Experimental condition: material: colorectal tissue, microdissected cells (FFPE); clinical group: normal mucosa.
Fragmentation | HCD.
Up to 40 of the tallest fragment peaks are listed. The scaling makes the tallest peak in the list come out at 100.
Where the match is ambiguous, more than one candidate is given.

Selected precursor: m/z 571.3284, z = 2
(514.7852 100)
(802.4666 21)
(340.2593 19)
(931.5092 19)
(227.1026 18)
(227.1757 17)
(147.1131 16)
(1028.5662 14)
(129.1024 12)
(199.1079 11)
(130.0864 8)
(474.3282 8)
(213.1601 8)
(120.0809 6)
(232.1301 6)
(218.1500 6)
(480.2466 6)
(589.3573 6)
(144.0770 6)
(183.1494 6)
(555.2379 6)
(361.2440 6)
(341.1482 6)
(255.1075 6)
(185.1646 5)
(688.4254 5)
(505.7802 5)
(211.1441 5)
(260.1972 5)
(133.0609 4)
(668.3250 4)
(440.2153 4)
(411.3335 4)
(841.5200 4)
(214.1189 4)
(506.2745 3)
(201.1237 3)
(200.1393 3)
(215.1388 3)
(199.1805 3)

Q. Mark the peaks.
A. 514.7852 is y9^2; 802.4666 is y7; 931.5092 is y8; 227.1026 is int PE; 147.1131 is y1; 1028.5662 is y9; 129.1024 is y1-H2O; 199.1079 is int PE-CO; 130.0864 is y1-NH3; 474.3282 is y4; 589.3573 is y5; 183.1494 is a2; 555.2379 is int PENVD; 361.2440 is y3; 341.1482 is int PEN; 688.4254 is y6; 505.7802 is y9-H2O^2; 211.1441 is b2; 260.1972 is y2; 668.3250 is b6; 440.2153 is int PENV; 214.1189 is int NV; 506.2745 is y9-NH3^2; 215.1388 is int IT

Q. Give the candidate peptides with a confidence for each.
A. IPENVDITLK, confident